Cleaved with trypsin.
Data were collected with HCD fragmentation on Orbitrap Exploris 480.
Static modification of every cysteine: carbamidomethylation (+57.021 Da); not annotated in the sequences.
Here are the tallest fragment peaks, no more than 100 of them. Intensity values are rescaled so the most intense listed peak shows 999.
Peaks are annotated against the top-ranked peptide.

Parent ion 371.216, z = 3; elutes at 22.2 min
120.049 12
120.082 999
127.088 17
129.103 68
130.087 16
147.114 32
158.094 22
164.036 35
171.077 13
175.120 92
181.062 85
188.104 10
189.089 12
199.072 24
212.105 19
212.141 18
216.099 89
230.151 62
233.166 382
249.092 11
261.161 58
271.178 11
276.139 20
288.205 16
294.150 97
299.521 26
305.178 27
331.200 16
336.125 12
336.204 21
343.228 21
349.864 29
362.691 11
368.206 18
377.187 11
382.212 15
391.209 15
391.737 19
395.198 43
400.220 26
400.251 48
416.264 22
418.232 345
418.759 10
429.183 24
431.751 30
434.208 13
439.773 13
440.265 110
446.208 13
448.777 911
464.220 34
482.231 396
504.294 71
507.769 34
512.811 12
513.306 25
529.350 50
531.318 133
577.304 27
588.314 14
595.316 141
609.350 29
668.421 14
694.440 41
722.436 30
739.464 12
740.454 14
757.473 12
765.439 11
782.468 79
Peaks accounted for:
y1+ +R	175.120
y2+ +I	288.205
y3+ +Q	416.264
y4+ +L	529.350
y5++ +R	343.228
y6++ +N	400.251
y7++ +P	448.777
y7+++	299.521
y8++ +Q	512.811
b2+ +SQ	216.099
y1-NH3+	158.094
y2-NH3+	271.178
y5-NH3+	668.421
y6-NH3+	782.468
y6-NH3++	391.737
y7-NH3++	440.265
y8-NH3++	504.294
b2-NH3+	199.072
a2+	188.104
internal PNR	368.206
internal PNRLQ	609.350
internal PNRLQI	722.436
Rank 1: SQPNRLQIR [firm]
Modifications: none; Molecular formula: C46H82N18O14; Theoretical neutral mass: 1110.6258 Da; Bonds covered: 8 of 8; Observed mass: 1110.626 Da